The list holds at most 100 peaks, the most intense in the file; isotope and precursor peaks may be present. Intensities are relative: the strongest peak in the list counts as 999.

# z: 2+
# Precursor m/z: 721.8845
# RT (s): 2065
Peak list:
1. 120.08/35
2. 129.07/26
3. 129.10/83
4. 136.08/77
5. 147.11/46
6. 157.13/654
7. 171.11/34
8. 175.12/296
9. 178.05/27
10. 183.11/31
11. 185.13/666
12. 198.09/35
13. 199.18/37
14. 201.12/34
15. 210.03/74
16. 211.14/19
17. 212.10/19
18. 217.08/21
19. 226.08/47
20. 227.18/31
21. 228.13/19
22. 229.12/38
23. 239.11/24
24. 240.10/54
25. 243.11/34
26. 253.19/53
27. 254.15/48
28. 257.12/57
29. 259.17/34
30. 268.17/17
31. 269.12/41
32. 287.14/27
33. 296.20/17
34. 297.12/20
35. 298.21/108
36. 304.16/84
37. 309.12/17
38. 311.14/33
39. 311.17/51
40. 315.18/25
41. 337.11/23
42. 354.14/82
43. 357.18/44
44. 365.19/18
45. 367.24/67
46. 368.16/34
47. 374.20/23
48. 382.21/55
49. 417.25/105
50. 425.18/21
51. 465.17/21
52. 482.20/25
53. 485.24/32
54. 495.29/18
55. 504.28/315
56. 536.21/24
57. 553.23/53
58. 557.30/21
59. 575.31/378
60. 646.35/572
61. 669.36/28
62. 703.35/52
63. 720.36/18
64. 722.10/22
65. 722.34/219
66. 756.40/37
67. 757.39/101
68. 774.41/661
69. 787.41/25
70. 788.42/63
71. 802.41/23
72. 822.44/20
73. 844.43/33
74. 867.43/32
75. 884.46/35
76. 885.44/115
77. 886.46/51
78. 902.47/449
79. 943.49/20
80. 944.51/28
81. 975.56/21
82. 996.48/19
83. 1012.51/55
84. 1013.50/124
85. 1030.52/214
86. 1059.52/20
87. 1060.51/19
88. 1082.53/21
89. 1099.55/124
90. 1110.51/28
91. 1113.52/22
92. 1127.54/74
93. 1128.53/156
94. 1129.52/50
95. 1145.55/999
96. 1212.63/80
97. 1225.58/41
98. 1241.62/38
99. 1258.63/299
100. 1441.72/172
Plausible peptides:
  ALLS(+27.99)QQQAASLER | 0.90
Molecular formula: C60H103N19O22
Precursor error: +1.3 ppm
Explained intensity: 72%
Bonds covered: 11 of 12
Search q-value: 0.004
Annotated peaks:
- 175.12: y1
- 304.16: y2
- 417.25: y3
- 504.28: y4
- 575.31: y5
- 646.35: y6
- 774.41: y7
- 902.47: y8
- 1030.52: y9
- 1145.55: y10
- 1258.63: y11
- 185.13: b2
- 298.21: b3
- 669.36: b6
- 287.14: y2-17
- 557.30: y5-18
- 756.40: y7-18
- 757.39: y7-17
- 884.46: y8-18
- 885.44: y8-17
- 1012.51: y9-18
- 1013.50: y9-17
- 1127.54: y10-18
- 1128.53: y10-17
- 1241.62: y11-17
- 157.13: a2
- 183.11: int SL-18
- 199.18: int LL-28
- 201.12: int SL
- 227.18: int LL
- 229.12: int LS(+27.99)
- 257.12: int QQ
- 357.18: int LS(+27.99)Q
- 485.24: int LS(+27.99)QQ

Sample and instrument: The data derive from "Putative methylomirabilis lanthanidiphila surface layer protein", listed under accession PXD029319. The sample under study is from Candidatus Methylomirabilis lanthanidiphila. The peptides come from proteins digested with trypsin. The experiment used Q Exactive as its mass spectrometer.